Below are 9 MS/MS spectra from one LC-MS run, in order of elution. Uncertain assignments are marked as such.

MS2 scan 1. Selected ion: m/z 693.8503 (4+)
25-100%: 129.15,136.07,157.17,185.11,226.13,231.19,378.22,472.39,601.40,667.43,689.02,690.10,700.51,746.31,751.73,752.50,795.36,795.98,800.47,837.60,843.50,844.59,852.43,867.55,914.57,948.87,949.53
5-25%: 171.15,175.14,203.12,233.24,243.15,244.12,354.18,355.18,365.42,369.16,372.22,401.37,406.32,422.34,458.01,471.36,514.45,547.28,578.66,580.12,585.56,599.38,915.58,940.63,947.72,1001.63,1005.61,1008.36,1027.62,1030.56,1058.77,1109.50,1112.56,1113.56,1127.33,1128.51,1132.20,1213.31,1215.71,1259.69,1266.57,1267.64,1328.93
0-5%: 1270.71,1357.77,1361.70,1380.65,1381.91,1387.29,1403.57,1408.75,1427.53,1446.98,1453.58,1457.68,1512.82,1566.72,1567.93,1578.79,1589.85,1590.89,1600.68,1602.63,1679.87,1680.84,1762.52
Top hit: ESTSIHDMNDKLENELANKEAILR as its M+2 isotope
ID confidence: confident, 98%
Formula: C115H192N34O43S | Backbone bonds with an ion: 15 of 23 | Organism: Mus musculus
Peak annotations:
157.17	y1-18
175.14	y1
203.12	b4^2
365.42	y6^2
401.37	y3
422.34	y7^2
458.01	y8^2 or b12^3
472.39	y4
514.45	y9^2
601.40	y5
689.02	p-18^4
700.51	y12^2
751.73	y19^3
843.50	y7
844.59	y7 isotope
852.43	y22^3
914.57	y8
915.58	y8 isotope
1027.62	y9
1058.77	y18^2
1112.56	b10-18
1113.56	b10-18 isotope
1127.33	y19^2
1270.71	y11
1381.91	y12-18
1512.82	y13

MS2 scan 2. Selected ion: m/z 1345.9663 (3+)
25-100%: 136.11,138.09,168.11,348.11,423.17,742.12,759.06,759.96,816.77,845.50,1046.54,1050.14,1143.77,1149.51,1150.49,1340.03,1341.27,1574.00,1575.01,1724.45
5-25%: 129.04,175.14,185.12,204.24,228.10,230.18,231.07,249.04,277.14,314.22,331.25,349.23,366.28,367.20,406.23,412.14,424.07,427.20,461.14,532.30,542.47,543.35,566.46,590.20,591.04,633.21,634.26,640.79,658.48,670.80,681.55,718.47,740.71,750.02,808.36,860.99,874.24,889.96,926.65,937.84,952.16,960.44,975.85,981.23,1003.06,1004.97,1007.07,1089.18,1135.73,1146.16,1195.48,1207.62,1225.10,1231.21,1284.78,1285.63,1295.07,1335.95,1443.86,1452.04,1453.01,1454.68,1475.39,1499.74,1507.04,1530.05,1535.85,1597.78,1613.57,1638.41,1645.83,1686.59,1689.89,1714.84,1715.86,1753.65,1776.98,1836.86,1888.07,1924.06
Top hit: ALYLEPSDGVSPTQETGEAQSQDDERSALDVASEQRR as its M+1 isotope
ID confidence: probable, 90%
Other candidates: ALYLEPSDGVSPTQETGEAQ[Deamidated]SQDDERSALDVASEQRR [unlikely, 5%]
Formula: C165H264N50O68 | Backbone bonds with an ion: 13 of 36 | Organism: Mus musculus
Peak annotations (best match):
136.11	immonium Y
175.14	y1
185.12	b2
230.18	y3^2
314.22	y2-17
331.25	y2
348.11	b3
461.14	b4
590.20	b5
759.06	y13^2
816.77	y22^3 or y14^2
845.50	y7
937.84	b18^2 or y16^2
960.44	y8
1149.51	y32^3
1340.03	p-18^3
1452.04	y26^2
1499.74	y13-17
1574.00	y29^2
1613.57	y14-18
1724.45	b33^2

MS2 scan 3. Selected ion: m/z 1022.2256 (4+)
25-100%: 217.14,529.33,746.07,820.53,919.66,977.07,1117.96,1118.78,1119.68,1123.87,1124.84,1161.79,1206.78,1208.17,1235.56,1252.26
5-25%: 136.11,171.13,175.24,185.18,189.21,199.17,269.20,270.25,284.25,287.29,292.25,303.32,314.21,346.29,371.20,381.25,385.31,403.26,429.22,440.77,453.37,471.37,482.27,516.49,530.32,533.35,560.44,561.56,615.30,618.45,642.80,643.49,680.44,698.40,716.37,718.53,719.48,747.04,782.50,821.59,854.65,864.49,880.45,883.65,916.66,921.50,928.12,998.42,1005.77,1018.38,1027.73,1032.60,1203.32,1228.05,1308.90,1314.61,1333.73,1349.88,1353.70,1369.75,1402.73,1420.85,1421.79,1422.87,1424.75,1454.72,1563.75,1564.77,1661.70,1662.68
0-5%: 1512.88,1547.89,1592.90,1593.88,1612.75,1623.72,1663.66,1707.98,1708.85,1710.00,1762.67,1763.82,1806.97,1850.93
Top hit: TDEGPDTPSYNRDNSISPESDVDTASTISLVTGETERK as its M+2 isotope
ID confidence: possible, 55%
Other candidates: TDEGPDTPSYNRDN[Deamidated]SISPESDVDTASTISLVTGETERK as its M+1 isotope [unlikely, 30%]; TDEGPDTPSYN[Deamidated]RDNSISPESDVDTASTISLVTGETERK as its M+1 isotope [unlikely, 10%]
Organism: Mus musculus
Peak annotations (best match):
136.11	immonium Y
189.21	a2
199.17	b2-18
217.14	b2
303.32	y2
346.29	b3
385.31	b4-18
403.26	b4
482.27	b5-18
533.35	y4
560.44	y10^2
615.30	b6
698.40	b7-18
716.37	b7
719.48	y6
746.07	y21^3
820.53	y7
821.59	y7 isotope
854.65	y16^2
919.66	y8
1032.60	y9
1119.68	y10
1123.87	y31^3
1161.79	y22^2
1228.05	y34^3
1333.73	b12 or y12
1420.85	y13
1421.79	y13 isotope
1707.98	y16
1708.85	y16 isotope
1806.97	y17

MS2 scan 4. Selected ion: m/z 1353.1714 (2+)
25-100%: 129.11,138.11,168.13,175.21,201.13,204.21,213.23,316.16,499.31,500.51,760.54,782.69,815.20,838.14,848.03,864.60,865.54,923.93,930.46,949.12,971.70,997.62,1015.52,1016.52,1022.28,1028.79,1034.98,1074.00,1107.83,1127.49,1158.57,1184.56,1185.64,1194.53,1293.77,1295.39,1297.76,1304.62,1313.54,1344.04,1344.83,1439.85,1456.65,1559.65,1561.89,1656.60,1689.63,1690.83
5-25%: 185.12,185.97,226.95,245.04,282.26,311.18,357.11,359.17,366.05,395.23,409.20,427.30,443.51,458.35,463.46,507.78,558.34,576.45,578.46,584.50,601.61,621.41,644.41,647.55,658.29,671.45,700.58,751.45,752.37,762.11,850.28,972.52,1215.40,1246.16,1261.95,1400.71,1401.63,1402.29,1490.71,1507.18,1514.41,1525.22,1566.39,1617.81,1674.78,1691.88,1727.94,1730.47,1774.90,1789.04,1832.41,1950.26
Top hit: DEALETEKVQYTLPDGSTLDVGPAR as its M+1 isotope
ID confidence: confident, 99%
Formula: C116H186N30O44 | Backbone bonds with an ion: 12 of 24 | Organism: Mus musculus
Peak annotations:
175.21	y1
226.95	b2-18
245.04	b2
316.16	b3
499.31	y5
558.34	b5
997.62	b9-18
1015.52	b9
1016.52	b9 isotope
1074.00	y20^2
1184.56	y12
1295.39	y24^2
1297.76	y13
1344.04	p-18^2
1561.89	y15
1617.81	b14
1689.63	y16
1789.04	y17

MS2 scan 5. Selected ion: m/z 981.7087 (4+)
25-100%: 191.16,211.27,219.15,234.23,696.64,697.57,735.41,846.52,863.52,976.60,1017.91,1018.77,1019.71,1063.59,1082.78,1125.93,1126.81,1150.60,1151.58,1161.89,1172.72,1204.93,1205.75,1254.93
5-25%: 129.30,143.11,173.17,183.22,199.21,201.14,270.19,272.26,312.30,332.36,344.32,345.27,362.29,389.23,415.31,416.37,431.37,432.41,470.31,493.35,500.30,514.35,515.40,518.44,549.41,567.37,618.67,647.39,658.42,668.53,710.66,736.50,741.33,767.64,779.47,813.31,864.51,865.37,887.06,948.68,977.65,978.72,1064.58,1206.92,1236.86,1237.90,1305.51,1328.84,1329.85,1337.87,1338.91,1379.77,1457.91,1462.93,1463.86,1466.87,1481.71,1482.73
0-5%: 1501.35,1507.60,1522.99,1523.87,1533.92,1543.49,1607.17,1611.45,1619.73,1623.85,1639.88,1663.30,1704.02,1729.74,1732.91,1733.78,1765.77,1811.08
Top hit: SMIGEPTNFVHTAHVGSGDLFSGMNSVSSIQNQMQSK as its M+1 isotope
ID confidence: possible, 60%
Other candidates: SMIGEPTN[Deamidated]FVHTAHVGSGDLFSGMNSVSSIQNQMQSK [unlikely, 15%]; SMIGEPTNFVHTAHVGSGDLFSGMN[Deamidated]SVSSIQNQMQSK [unlikely, 5%]; none of these [unlikely, 20%]
Organism: Mus musculus
Peak annotations (best match):
191.16	a2
201.14	b2-18
219.15	b2
234.23	y2
332.36	b3
344.32	y3-18
362.29	y3
389.23	b4
432.41	y7^2
493.35	y4
500.30	b5-18
735.41	y6
736.50	y6 isotope
813.31	b8-17
863.52	y7
864.51	y7 isotope
976.60	y8
977.65	y8 isotope
1063.59	y9
1150.60	y10
1305.51	y25^2
1328.84	b26-18^2
1337.87	b26^2

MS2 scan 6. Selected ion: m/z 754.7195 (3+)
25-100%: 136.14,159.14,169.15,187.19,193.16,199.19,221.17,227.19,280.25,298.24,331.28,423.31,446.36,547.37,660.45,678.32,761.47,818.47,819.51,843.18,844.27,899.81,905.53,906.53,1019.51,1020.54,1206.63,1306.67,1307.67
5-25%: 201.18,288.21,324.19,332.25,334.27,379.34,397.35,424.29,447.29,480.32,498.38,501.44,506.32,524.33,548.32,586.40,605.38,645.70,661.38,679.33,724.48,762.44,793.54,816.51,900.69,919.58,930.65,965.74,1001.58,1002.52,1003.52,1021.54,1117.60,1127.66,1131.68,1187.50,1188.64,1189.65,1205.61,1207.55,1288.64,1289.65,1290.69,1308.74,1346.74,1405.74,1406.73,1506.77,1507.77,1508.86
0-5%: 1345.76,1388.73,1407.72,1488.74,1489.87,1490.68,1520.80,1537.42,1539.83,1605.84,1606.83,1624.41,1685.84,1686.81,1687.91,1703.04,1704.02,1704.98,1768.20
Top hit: GYLPEPVTVTWNSGTLTN[Deamidated]GVR
ID confidence: probable, 90%
Formula: C101H156N26O33 | Backbone bonds with an ion: 16 of 20
Peak annotations:
136.14	immonium Y
159.14	immonium W
193.16	a2
221.17	b2
331.28	y3
334.27	b3
446.36	y4
501.44	y10-18^2
547.37	y5
548.32	y5 isotope
660.45	y6
761.47	y7
818.47	y8
819.51	y8 isotope
843.18	y16-18^2
905.53	y9
906.53	y9 isotope
1001.58	y10-18
1002.52	y10-17
1003.52	y10-17 isotope
1019.51	y10
1020.54	y10 isotope
1188.64	y11-17
1189.65	y11-17 isotope
1205.61	y11
1289.65	y12-17
1290.69	y12-17 isotope
1306.67	y12
1388.73	y13-17
1405.74	y13
1488.74	y14-18
1489.87	y14-18 isotope
1506.77	y14
1605.84	y15
1703.04	y16
1704.02	y16 isotope

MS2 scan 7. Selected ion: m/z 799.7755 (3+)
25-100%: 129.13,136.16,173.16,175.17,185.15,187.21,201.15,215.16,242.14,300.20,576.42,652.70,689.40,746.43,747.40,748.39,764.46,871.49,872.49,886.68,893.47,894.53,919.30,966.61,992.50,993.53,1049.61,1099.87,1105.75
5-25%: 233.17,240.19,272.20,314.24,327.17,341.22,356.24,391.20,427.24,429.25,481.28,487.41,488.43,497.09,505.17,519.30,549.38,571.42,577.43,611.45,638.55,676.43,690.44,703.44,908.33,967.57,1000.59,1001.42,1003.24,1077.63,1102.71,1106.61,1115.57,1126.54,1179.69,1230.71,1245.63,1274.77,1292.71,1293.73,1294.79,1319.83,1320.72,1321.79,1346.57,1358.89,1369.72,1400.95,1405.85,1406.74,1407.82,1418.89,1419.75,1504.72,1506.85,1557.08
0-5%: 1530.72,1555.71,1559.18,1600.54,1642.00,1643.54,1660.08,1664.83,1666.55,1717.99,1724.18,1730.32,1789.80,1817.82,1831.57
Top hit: SLVTSEPQHVTLIVFGIGMVNR
ID confidence: probable, 90%
Formula: C107H177N29O31S | Backbone bonds with an ion: 15 of 21 | Organism: Mus musculus
Peak annotations:
173.16	a2
175.17	y1
201.15	b2
272.20	a3 or y2-17
300.20	b3
488.43	b5
497.09	y9^2
519.30	y4
576.42	y5
577.43	y5 isotope
689.40	y6
703.44	b13^2
746.43	y7
747.40	y7 isotope
893.47	y8
894.53	y8 isotope
992.50	y9
1049.61	y19^2
1105.75	y10
1106.61	y10 isotope
1179.69	b11
1292.71	b12
1293.73	b12 isotope
1319.83	y12
1320.72	y12 isotope
1400.95	y13-18
1405.85	b13
1406.74	b13 isotope
1418.89	y13
1419.75	y13 isotope
1504.72	b14
1555.71	y14

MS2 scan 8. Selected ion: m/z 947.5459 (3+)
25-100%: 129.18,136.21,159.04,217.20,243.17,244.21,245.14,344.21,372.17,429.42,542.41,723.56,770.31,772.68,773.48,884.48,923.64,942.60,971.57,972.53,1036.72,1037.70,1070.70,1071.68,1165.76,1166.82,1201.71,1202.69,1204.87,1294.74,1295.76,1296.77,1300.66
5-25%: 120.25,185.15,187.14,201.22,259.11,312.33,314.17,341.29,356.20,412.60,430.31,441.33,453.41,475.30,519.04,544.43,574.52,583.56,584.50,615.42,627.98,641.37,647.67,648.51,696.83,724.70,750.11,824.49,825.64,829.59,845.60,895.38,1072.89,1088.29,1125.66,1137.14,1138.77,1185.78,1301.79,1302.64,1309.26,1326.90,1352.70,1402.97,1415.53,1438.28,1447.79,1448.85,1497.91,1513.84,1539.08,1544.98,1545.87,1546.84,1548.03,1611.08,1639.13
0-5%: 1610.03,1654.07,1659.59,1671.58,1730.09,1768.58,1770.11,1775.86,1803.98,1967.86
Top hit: GVVLRVVTVLEEPFVMVSENVLGKPK as its M+2 isotope
ID confidence: probable, 95%
Formula: C130H220N32O36S | Backbone bonds with an ion: 17 of 25 | Organism: Mus musculus
Peak annotations:
120.25	immonium F
129.18	a2 or y1-18
185.15	b4^2
244.21	y2
341.29	a4
372.17	y3
429.42	y4
519.04	b10^2
542.41	y5
583.56	b11^2
641.37	y6
696.83	b13^2
723.56	b7
770.31	b14^2
824.49	b8 or y22^3
884.48	y8
923.64	b9
971.57	y9
972.53	y9 isotope
1036.72	b10
1070.70	y10
1165.76	b11
1166.82	b11 isotope
1201.71	y11
1202.69	y11 isotope
1294.74	b12
1295.76	b12 isotope
1300.66	y12
1301.79	y12 isotope
1447.79	y13
1448.85	y13 isotope
1544.98	y14
1610.03	a15

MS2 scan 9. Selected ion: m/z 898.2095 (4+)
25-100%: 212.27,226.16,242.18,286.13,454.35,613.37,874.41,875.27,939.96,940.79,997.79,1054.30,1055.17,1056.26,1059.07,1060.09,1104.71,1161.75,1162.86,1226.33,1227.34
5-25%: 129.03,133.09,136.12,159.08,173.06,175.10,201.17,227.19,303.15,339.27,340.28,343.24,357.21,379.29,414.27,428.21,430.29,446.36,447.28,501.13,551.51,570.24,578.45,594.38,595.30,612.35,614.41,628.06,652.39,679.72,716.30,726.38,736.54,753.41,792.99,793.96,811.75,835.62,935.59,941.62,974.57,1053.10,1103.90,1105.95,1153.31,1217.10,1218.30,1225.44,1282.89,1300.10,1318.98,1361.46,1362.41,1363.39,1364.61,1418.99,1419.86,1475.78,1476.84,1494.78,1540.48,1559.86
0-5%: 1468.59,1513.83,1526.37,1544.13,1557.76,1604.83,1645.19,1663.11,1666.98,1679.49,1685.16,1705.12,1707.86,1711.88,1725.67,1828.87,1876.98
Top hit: GDLQPQLDSALQDVNDMYLLLEETEKQAVRR as its M+2 isotope
ID confidence: probable, 85%
Other candidates: GDLQPQLDSALQDVN[Deamidated]DMYLLLEETEKQAVRR as its M+1 isotope [unlikely, 10%]
Formula: C153H251N43O54S | Backbone bonds with an ion: 17 of 30 | Organism: Mus musculus
Peak annotations (best match):
136.12	immonium Y
173.06	b2
175.10	y1
286.13	b3
379.29	y6^2
414.27	b4
430.29	y3
501.13	y4
612.35	y5-17
736.54	y12^2 or y18^3
792.99	y13^2
874.41	y14^2
939.96	y15^2
997.79	y16^2
1054.30	y17^2
1059.07	b19^2 or y27^3
1103.90	y18^2
1161.75	y19^2
1225.44	y20^2
1361.46	y23^2
1418.99	y24^2
1544.13	b27^2

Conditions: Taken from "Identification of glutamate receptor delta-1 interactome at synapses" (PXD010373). Sample origin: Mus musculus. Sample details: strain: Swiss; material: brain synaptic membrane fraction; time: postnatal day 15; extract: immunoprecipitation, on-bead tryptic digest. The digest was prepared with trypsin. MS instrument: Orbitrap Fusion Lumos | fragmentation: HCD. Fragment tolerance: 0.5 m/z.